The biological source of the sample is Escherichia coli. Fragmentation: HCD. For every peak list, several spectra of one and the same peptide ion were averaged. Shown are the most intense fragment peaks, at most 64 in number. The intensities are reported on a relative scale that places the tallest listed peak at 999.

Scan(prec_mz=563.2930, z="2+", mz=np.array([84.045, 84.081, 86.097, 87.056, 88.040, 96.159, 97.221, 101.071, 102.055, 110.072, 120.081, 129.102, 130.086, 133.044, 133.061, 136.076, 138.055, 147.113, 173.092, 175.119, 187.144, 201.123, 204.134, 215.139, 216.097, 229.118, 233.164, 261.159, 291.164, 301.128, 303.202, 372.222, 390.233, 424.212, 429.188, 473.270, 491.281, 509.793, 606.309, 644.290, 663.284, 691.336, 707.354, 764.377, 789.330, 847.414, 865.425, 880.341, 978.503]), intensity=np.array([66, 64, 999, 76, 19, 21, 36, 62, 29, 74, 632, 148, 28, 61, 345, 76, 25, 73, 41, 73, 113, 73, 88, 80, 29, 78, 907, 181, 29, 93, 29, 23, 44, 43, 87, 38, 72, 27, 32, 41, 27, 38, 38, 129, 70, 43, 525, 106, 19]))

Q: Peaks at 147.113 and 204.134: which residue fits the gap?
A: The observed gap, 57.021, agrees with the residue mass of glycine (G), 57.021.

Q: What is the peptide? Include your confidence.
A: {"FITGTDTSVGK": "very strong, 99%"}

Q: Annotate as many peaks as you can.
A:
immonium K-NH3: 84.081
immonium L/I: 86.097
immonium D: 88.040
immonium F: 120.081
y1-H2O: 129.102
y1-NH3: 130.086
y1: 147.113
int IT-CO: 187.144
y2: 204.134
int IT: 215.139
a2: 233.164
b2: 261.159
y3: 303.202
y4-H2O: 372.222
y4: 390.233
y9-H2O++: 424.212
y5-H2O: 473.270
y5: 491.281
y6: 606.309
y7: 707.354
y8: 764.377
y9-H2O: 847.414
y9: 865.425
y10: 978.503

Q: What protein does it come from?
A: ATP-dependent dethiobiotin synthetase BioD 2 (bioD2, P0A6E9), residues 6 to 16.

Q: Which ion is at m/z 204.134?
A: The ion at m/z 204.134 is y2, corresponding to the last 2 residues (GK), charge 1+.

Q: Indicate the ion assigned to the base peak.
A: Ion: immonium L/I. m/z: 86.097. Corresponds to the immonium ion of leucine or isoleucine.

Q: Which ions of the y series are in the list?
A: y1, y2, y3, y4, y5, y6, y7, y8, y9 and y10.